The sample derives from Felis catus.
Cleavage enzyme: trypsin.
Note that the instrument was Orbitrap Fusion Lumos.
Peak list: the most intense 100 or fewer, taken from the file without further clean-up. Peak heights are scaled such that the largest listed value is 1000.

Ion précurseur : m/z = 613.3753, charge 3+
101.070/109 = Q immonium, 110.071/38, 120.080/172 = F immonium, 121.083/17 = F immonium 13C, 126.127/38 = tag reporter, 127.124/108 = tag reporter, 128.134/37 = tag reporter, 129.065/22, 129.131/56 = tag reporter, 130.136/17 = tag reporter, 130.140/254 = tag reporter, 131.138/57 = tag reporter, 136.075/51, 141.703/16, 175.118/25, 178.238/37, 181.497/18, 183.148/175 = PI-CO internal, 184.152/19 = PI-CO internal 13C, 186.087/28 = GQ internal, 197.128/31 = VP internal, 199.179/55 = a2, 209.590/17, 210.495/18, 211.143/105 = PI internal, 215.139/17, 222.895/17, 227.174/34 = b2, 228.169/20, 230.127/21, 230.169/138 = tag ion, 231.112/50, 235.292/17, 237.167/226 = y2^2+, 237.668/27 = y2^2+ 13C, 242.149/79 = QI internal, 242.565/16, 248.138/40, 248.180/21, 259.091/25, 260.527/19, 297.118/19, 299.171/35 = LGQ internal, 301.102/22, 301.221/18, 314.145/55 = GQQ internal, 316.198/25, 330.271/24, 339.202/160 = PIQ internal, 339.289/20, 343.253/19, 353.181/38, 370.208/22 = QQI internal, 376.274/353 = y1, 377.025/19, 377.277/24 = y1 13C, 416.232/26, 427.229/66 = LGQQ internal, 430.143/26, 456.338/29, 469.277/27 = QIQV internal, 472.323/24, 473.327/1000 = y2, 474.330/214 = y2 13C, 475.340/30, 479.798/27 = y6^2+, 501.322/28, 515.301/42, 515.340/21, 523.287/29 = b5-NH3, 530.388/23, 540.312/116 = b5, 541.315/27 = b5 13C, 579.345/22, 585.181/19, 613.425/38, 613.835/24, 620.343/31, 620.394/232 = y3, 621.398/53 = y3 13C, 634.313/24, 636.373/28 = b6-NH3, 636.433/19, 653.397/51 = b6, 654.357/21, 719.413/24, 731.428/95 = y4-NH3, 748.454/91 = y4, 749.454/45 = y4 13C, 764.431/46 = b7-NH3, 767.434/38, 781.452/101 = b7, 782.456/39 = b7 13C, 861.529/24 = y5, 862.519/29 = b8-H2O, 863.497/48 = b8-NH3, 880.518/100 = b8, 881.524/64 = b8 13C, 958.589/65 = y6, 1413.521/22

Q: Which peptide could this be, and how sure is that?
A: LLGQQIQVPIQFPK(+229.16)
How sure: 0.99

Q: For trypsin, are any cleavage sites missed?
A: Zero missed sites.

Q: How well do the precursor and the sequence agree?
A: A theoretical m/z of 613.3749 puts the error at +0.7 ppm.

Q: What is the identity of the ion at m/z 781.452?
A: You are looking at b7 at m/z 781.452, which corresponds to the first 7 residues (LLGQQIQ), charge 1+.

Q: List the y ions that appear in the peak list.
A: y1, y2, y3, y4, y5 and y6.